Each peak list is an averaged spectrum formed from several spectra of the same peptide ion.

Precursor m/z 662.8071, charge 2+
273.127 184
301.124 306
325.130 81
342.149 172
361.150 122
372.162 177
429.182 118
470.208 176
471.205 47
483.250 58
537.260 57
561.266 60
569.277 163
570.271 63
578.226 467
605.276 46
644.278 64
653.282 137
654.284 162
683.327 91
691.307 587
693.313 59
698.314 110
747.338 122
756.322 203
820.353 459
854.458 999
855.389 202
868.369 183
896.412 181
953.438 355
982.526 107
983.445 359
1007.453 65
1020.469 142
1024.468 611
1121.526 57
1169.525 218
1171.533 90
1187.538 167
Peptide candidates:
1. HYAGPTEVQWH (prob. 99%)
Modifications: none
Elemental formula: C61H81N17O17
Calculated mass: 1323.5996 Da
Share of listed intensity explained: 50%
Bonds covered: 9 of 10
Explained peaks: 1024.468 y9; 983.445 b9; 953.438 y8; 301.124 b2; 1169.525 b10; 756.322 b7; 855.389 b8; 273.127 a2; 896.412 y7; 372.162 b3; 470.208 y3; 342.149 y2; 1187.538 y10; 569.277 y4; 654.284 precursor-NH3^2+; 429.182 b4; 698.314 y5; 1007.453 y9-NH3; 570.271 y4 M+1; 471.205 y3 M+1

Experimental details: The sample was taken from Zea mays. The fragmentation method was CID.